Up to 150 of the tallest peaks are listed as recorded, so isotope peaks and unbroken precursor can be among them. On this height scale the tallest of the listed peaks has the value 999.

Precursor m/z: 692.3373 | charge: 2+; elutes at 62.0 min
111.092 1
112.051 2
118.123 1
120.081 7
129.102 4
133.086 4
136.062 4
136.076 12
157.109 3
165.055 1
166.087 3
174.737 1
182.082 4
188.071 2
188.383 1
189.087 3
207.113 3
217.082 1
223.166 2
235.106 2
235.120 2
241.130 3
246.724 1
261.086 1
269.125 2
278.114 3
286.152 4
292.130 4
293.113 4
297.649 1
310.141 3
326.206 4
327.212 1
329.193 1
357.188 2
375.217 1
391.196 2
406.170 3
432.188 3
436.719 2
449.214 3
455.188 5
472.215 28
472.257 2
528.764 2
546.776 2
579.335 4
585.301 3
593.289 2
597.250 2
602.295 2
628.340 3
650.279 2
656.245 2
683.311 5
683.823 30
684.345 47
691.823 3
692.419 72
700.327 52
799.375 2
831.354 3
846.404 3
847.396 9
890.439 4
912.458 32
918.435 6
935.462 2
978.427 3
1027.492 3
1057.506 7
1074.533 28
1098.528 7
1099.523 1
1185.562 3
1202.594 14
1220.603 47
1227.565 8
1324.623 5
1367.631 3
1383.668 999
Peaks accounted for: 182.082 (y(1) +Y) | 310.141 (y(2) +Q) | 684.345 (y(5) +FAR) | 799.375 (y(6) +D) | 912.458 (y(7) +L) | 1027.492 (y(8) +D) | 1098.528 (y(9) +A) | 1227.565 (y(10) +E) | 286.152 (b(2) +RE) | 357.188 (b(3) +A) | 472.215 (b(4) +D) | 585.301 (b(5) +L) | 700.327 (b(6) +D) | 847.396 (b(7) +F) | 918.435 (b(8) +A) | 1074.533 (b(9) +R) | 1202.594 (b(10) +Q) | 292.130 (y(2)-H2O) | 293.113 (y(2)-NH3) | 449.214 (y(3)-NH3) | 269.125 (b(2)-NH3) | 455.188 (b(4)-NH3) | 1057.506 (b(9)-NH3) | 528.764 (b(9)-H2O 2+) | 1185.562 (b(10)-NH3) | 593.289 (b(10)-NH3 2+) | 329.193 (a(3)) | 890.439 (a(8)) | 683.823 (prec-NH3 2+) | 1383.668 (prec) | 120.081 (immonium F) | 136.076 (immonium Y) | 1099.523 (y(9) M+1)
ID: READLDFARQY (probable)
Molecular formula: C60H90N18O20
Calculated mass: 1382.6579 Da
Error: +1.6 ppm
Explained intensity: 85%
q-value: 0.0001
Protein: Exocyst complex component 4 (EXOC4, Q96A65)
Position in protein: 888-898
Species: Homo sapiens
Order not fixed by the main ion series: none

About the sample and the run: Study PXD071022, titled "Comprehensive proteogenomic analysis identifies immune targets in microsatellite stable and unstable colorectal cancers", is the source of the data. The sample originates from Homo sapiens. The sample: material: primary tumor tissue (sigmoid colon); clinical group: colon adenocarcinoma; extract: HLA class I peptides (W6/32 immunoprecipitation). Sample preparation did not include digestion with a protease. What were the spectra measured on? Orbitrap Ascend.